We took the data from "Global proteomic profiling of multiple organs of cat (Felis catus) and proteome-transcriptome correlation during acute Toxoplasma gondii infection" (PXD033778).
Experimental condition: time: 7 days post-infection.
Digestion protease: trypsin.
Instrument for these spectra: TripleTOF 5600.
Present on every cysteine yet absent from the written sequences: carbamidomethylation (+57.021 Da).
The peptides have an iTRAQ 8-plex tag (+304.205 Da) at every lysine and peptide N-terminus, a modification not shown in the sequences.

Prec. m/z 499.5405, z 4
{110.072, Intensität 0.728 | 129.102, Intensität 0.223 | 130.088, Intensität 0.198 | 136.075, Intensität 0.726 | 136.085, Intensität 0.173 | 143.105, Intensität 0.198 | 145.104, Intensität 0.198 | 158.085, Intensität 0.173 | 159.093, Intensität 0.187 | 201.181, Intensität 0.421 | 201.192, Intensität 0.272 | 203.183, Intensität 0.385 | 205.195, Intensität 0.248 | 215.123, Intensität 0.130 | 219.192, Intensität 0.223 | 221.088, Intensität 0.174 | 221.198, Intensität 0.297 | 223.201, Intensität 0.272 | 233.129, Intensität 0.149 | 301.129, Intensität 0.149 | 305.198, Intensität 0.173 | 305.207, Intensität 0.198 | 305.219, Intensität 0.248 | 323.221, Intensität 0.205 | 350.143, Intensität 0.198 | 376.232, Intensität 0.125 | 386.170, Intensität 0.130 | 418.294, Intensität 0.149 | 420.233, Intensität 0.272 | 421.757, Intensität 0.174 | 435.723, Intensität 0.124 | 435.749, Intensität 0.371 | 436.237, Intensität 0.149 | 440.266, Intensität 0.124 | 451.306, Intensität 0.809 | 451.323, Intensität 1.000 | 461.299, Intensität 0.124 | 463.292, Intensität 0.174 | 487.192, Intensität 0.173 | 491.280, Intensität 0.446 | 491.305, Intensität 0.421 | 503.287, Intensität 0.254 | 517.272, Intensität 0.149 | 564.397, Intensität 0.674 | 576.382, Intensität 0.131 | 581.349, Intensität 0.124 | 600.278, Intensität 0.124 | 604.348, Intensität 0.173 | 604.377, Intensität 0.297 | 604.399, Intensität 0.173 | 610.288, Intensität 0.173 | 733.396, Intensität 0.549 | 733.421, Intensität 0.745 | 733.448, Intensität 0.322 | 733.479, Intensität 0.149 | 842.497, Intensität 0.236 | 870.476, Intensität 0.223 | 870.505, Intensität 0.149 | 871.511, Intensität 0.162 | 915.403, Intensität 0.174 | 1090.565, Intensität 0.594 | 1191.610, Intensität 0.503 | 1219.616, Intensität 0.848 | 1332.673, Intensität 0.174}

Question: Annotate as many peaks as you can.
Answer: 451.323 [y1+ +K] | 564.397 [y2+ +I] | 604.377 [b2+ +WI] | 733.421 [b3+ +E] | 870.476 [b4+ +H] | 435.749 [b4++] | 517.272 [b5++ +Y] | 1090.565 [b6+ +G] | 1219.616 [b7+ +E] | 1332.673 [b8+ +I] | 463.292 [a1+] | 576.382 [a2+] | 1191.610 [a7+] | 487.192 [EHYG internal] | 110.072 [imm(H)] | 136.075 [imm(Y)] | 159.093 [imm(W)]

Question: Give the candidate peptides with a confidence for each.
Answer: {"WIEHYGEIVIK": "firm, 98%"}

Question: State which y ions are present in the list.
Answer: y1 and y2.